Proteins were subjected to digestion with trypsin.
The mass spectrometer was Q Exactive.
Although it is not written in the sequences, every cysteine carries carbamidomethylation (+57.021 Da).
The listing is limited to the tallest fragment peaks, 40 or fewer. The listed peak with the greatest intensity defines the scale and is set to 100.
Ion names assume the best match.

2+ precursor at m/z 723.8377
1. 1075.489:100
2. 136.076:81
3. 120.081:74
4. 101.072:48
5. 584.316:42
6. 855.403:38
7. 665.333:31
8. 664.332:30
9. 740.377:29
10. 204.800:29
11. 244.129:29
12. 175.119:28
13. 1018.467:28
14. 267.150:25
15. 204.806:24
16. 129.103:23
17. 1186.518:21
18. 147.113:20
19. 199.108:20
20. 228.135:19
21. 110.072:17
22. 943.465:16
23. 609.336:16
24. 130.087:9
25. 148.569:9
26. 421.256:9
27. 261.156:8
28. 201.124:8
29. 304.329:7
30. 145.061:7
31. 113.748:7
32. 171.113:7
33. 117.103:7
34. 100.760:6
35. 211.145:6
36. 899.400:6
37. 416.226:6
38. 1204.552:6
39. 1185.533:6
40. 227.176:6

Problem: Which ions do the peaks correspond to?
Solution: 101.07 [imm Q]; 120.08 [imm F]; 136.08 [imm Y]; 145.06 [b2]; 175.12 [y1]; 228.14 [int. VQ]; 244.13 [b3]; 421.26 [y3]; 609.34 [y5]; 740.38 [y6]; 855.40 [y7]; 1018.47 [y8]; 1075.49 [y9]; 1185.53 [y10-H2O]; 1186.52 [y10-NH3]

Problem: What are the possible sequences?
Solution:
1) SGVQGYDMSTFVR [confident, 99%]